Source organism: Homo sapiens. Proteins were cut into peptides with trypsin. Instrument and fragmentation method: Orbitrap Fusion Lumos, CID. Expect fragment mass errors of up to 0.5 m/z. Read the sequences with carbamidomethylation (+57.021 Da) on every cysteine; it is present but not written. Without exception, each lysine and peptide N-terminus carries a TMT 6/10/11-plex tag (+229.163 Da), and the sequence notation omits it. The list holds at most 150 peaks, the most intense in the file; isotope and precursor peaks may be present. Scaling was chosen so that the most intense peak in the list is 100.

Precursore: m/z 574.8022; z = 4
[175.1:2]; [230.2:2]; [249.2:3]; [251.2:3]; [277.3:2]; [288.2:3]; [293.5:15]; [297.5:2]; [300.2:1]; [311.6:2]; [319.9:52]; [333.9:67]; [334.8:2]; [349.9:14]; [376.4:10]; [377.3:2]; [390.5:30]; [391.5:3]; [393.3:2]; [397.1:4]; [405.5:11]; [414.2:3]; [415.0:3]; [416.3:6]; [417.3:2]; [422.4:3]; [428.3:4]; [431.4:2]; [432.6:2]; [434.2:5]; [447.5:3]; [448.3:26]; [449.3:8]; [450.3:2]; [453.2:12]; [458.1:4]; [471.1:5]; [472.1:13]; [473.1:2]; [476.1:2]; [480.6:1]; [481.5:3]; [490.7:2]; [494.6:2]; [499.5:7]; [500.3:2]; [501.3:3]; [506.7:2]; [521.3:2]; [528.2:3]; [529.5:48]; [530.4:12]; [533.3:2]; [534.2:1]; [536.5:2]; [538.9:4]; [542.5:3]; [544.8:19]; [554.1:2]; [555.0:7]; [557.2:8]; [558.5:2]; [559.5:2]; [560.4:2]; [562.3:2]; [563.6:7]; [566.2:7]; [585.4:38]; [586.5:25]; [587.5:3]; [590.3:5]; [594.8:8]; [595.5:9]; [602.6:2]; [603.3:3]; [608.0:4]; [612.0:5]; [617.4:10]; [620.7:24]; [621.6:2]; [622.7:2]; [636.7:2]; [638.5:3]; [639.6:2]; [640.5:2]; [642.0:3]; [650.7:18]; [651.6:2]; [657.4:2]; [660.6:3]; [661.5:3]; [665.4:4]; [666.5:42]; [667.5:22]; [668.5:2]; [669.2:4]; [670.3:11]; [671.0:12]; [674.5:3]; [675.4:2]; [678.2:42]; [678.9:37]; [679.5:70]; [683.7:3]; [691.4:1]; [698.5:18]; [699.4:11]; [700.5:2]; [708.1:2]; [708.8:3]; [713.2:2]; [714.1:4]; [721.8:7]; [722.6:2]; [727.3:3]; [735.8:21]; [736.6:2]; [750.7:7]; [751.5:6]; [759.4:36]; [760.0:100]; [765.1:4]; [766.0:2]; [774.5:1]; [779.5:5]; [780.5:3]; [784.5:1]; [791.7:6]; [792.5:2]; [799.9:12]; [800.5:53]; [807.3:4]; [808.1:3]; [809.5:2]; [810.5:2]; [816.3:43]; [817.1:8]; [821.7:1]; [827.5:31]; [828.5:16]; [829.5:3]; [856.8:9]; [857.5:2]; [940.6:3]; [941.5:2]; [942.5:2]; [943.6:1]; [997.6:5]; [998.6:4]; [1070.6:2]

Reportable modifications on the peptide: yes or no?
Nope.

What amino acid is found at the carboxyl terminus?
Arginine, R.

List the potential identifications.
#1 WLHIYDNQGIELHCIR | 0.99

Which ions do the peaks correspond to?
288.2: y2; 448.3: y3; 585.4: y4; 293.5: y4²⁺; 698.5: y5; 349.9: y5²⁺; 827.5: y6; 940.6: y7; 997.6: y8; 620.7: y10²⁺; 678.2: y11²⁺; 759.4: y12²⁺; 816.3: y13²⁺; 416.3: b1; 666.5: b3; 333.9: b3²⁺; 779.5: b4; 390.5: b4²⁺; 472.1: b5²⁺; 650.7: b8²⁺; 678.9: b9²⁺; 735.8: b10²⁺; 799.9: b11²⁺; 856.8: b12²⁺; 617.4: b13³⁺; 809.5: y6-H2O; 529.5: b2 or b6²⁺; 417.3: b1 isotope; 449.3: y3 isotope; 667.5: b3 isotope; 699.4: y5 isotope; 780.5: b4 isotope; 828.5: y6 isotope; 941.5: y7 isotope

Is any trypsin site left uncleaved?
The peptide contains none.

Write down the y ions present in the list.
y2, y3, y4, y5, y6, y7, y8, y10, y11, y12 and y13.